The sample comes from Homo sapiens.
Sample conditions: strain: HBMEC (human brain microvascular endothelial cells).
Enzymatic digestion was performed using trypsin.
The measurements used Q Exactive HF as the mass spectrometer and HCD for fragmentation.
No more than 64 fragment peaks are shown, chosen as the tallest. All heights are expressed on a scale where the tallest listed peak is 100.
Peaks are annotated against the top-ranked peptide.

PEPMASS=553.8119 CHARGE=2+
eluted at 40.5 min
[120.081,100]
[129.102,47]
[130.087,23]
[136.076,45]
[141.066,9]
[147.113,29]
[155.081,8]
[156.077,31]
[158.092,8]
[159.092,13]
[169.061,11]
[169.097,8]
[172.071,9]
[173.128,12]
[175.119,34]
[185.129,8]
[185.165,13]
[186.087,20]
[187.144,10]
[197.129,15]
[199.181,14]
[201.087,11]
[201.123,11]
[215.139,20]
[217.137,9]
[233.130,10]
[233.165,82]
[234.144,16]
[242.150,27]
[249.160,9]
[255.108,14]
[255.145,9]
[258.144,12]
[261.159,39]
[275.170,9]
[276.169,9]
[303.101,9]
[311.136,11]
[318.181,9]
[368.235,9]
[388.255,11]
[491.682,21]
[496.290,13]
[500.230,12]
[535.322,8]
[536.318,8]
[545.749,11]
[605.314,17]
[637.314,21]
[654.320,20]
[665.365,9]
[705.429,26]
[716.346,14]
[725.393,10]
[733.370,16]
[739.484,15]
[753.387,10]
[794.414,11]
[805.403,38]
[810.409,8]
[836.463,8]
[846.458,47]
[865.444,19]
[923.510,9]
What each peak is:
y1 +K 147.113
y2 +S 234.144
y5 +EEI 605.314
y6 +Q 733.370
y7 +L 846.458
b2 +FL 261.159
y1-H2O 129.102
y1-NH3 130.087
y6-NH3 716.346
a2 233.165
internal LQEE 500.230
imm F 120.081
Candidate: FLLQEEISK (99%)
Modifications: none
Theoretical neutral mass: 1105.6019 Da
Mass error: +6.6 ppm
Explained intensity: 38%
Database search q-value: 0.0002
Taxon: Homo sapiens
Precursor neutral mass: 1105.609 Da
Order taken from the database: F1-L2, E5-I7